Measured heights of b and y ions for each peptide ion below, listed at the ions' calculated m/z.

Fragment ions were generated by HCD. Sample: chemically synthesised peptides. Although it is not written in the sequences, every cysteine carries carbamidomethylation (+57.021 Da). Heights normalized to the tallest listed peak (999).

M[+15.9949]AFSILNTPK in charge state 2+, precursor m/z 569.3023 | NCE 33
- 147.113 90 [y1]
- 219.080 739 [b2]
- 244.166 639 [y2]
- 345.213 250 [y3]
- 366.148 460 [b3]
- 453.180 60 [b4]
- 459.256 240 [y4]
- 460.266 30 [y8^2+]
- 572.340 450 [y5]
- 685.424 280 [y6]
- 772.456 999 [y7]
- 919.525 779 [y8]
- 990.562 190 [y9]

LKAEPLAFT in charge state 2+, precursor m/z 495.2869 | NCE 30
- 120.066 769 [y1]
- 242.186 140 [b2]
- 267.134 599 [y2]
- 313.223 50 [b3]
- 338.171 20 [y3]
- 362.224 90 [b7^2+]
- 435.758 40 [b8^2+]
- 442.266 180 [b4]
- 539.319 60 [b5]
- 548.308 150 [y5]
- 652.403 200 [b6]
- 723.440 999 [b7]
- 870.508 310 [b8]
- 876.483 50 [y8]

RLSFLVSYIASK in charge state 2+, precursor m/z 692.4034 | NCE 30
- 147.113 440 [y1]
- 234.145 879 [y2]
- 305.182 749 [y3]
- 358.726 30 [b6^2+]
- 402.242 60 [b7^2+]
- 418.266 190 [y4]
- 483.774 110 [b8^2+]
- 540.316 180 [b9^2+]
- 575.835 80 [b10^2+]
- 581.329 70 [y5]
- 617.377 120 [b5]
- 619.351 30 [b11^2+]
- 668.361 180 [y6]
- 716.445 320 [b6]
- 767.430 30 [y7]
- 803.477 380 [b7]
- 966.541 999 [b8]
- 1079.625 609 [b9]
- 1150.662 839 [b10]
- 1227.698 60 [y11]
- 1237.694 320 [b11]

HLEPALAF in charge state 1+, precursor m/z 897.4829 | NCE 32
- 166.086 70 [y1]
- 251.150 999 [b2]
- 380.193 946 [b3]
- 518.297 719 [y5]
- 548.283 298 [b5]
- 647.340 158 [y6]
- 661.367 403 [b6]
- 732.404 491 [b7]

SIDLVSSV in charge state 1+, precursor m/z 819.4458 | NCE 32
- 201.123 210 [b2]
- 205.118 40 [y2]
- 292.150 30 [y3]
- 316.150 999 [b3]
- 391.219 10 [y4]
- 429.234 340 [b4]
- 528.303 50 [b5]
- 615.335 20 [b6]

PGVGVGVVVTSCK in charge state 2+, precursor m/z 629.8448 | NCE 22
- 155.081 180 [b2]
- 254.150 290 [b3]
- 307.143 30 [y2]
- 311.171 220 [b4]
- 394.175 110 [y3]
- 410.240 629 [b5]
- 467.261 50 [b6]
- 495.223 250 [y4]
- 552.808 40 [y11^2+]
- 566.330 280 [b7]
- 594.292 240 [y5]
- 665.398 210 [b8]
- 693.360 350 [y6]
- 764.466 150 [b9]
- 792.428 170 [y7]
- 849.450 999 [y8]
- 948.518 130 [y9]
- 1005.540 519 [y10]
- 1104.608 140 [y11]
- 1161.630 160 [y12]

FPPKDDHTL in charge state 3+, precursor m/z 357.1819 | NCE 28
- 132.102 400 [y1]
- 233.150 430 [y2]
- 245.128 110 [b2]
- 413.209 999 [y7^2+]
- 461.735 579 [y8^2+]
- 485.235 120 [y4]
- 600.262 180 [y5]
- 728.357 360 [y6]
- 825.410 420 [y7]